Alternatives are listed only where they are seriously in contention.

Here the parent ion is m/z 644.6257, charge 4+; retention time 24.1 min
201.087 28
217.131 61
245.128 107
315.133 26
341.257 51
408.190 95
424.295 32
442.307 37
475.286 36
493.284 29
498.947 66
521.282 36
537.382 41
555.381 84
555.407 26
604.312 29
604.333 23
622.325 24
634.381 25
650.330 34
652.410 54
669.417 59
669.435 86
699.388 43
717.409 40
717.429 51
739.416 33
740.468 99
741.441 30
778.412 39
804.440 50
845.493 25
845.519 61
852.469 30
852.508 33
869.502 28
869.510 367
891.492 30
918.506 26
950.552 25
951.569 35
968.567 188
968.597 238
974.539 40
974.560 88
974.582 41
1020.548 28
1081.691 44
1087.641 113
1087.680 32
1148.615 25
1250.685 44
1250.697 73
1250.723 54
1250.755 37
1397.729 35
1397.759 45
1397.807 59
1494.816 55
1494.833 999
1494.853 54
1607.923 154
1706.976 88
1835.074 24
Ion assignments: internal-AE 201.087 | internal-PF 245.128 | internal-NAE 315.133 | b3 341.257 | internal-PFY 408.190 | b4-H2O 424.295 | b4 442.307 | y4 475.286 | y12^3+ 498.947 | b5-H2O 537.382 | b5 555.381 | y5 604.333 | b6-NH3 652.410 | b6 669.435 | y11^2+ 699.388 | y6 717.409 | b7 740.468 | internal-PFYLEK 778.412 | y13^2+ 804.440 | y14-NH3^2+ 845.493 | y7 845.519 | b8-NH3 852.469 | b8 869.510 | y15^2+ 918.506 | b9-H2O 950.552 | b9-NH3 951.569 | b9 968.567 | y8 974.560 | y9 1087.641 | y10 1250.697 | y11 1397.759 | y12 1494.816 | y13 1607.923 | y14 1706.976
Sequence: KLVTLNAEVIPFYLEKLEQTVK
Est. probability: 99%
Explained intensity: 51%
Protein's organism: Drosophila melanogaster
Observed mass: 2574.474 Da

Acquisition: Digested with trypsin. Data acquired on Q Exactive HF.